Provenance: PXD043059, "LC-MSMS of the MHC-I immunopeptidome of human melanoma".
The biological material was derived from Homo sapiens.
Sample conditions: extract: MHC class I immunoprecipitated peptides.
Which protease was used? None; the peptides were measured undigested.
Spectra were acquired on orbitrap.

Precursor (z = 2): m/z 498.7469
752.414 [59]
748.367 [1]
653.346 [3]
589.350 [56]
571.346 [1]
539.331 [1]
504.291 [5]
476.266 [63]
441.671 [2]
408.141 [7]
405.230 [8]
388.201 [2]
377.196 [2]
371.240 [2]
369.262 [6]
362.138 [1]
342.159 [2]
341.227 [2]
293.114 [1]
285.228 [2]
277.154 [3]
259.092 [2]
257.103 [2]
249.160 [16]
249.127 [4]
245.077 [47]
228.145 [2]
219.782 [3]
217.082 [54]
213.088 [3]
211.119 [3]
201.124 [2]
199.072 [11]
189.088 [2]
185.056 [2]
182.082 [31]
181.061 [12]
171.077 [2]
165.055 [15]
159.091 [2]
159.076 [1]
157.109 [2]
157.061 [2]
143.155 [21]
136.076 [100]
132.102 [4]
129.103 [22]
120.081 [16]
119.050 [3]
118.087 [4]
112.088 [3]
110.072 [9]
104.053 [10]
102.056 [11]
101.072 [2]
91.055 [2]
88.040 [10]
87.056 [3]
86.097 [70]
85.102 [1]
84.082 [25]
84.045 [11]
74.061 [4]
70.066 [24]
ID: DEYIARMV 99%
Formula: C43H69N11O14S | Intensity explained: 68% | Backbone bonds with an ion: 6 of 7 | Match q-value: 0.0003 | Protein: Tuberin (TSC2, P49815) | Species: Homo sapiens | Observed mass: 995.479 Da
Matched peaks: 84.05 (immonium E-18) | 86.10 (immonium L/I) | 88.04 (a1) | 102.06 (immonium E) | 104.05 (immonium M) | 112.09 (immonium R-17) | 118.09 (y1) | 136.08 (immonium Y) | 217.08 (a2) | 228.15 (int AR) | 245.08 (b2) | 249.13 (y2) | 249.16 (int YI-28) | 277.15 (int YI) | 293.11 (int EY) | 388.20 (y3-17) | 405.23 (y3) | 408.14 (b3) | 476.27 (y4) | 504.29 (int YIAR) | 589.35 (y5) | 748.37 (b6) | 752.41 (y6)